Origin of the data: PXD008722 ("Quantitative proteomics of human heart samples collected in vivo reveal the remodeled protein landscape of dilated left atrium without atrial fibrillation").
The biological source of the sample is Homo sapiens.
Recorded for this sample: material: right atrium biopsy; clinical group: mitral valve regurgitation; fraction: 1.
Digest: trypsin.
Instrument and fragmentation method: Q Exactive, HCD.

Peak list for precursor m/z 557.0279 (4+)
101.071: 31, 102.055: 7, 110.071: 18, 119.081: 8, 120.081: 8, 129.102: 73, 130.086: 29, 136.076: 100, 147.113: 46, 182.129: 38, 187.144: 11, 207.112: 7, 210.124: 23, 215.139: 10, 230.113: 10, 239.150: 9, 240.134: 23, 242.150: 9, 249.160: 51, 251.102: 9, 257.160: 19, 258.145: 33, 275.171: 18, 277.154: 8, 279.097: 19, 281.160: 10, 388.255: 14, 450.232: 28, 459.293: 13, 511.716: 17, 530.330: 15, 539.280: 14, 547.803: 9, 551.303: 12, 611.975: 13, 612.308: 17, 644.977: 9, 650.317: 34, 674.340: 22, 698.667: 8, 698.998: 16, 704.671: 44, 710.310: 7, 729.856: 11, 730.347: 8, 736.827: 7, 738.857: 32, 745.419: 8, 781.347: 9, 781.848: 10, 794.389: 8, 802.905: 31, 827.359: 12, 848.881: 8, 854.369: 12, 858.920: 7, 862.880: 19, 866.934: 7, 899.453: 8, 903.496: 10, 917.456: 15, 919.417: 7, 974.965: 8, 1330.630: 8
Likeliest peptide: IYDTQKEMDREASQAALQK (prob. 0.99)
Theoretical neutral mass: 2224.0794 Da | Mass error: +1.4 ppm | Share of listed intensity explained: 68% | Bonds covered: 14 of 18 | Protein match: Cocaine esterase (CES2, O00748) | Protein's organism: Homo sapiens | Order not fixed by the main ion series: M8-D9, R10-A12, S13-Q14
Peak annotations: Q immonium (101.071), E immonium (102.055), y1-H2O (129.102), y1-NH3 (130.086), Y immonium (136.076), y1 (147.113), int TQ (230.113), int LQ (242.150), a2 (249.160), int YD-CO (251.102), y2-H2O (257.160), y2-NH3 (258.145), y2 (275.171), b2 (277.154), int YD (279.097), y3 (388.255), y4 (459.293), y5 (530.330), y10++ (551.303), y16+++ (611.975), y16+++ 13C (612.308), y17+++ (650.317), y12++ (674.340), y18+++ (704.671), y13-H2O++ (729.856), y13-NH3++ (730.347), y13++ (738.857), y7 (745.419), y14-NH3++ (794.389), y14++ (802.905), y15++ (866.934), y16++ (917.456), b16++ (919.417), y17++ (974.965), y12-NH3 (1330.630)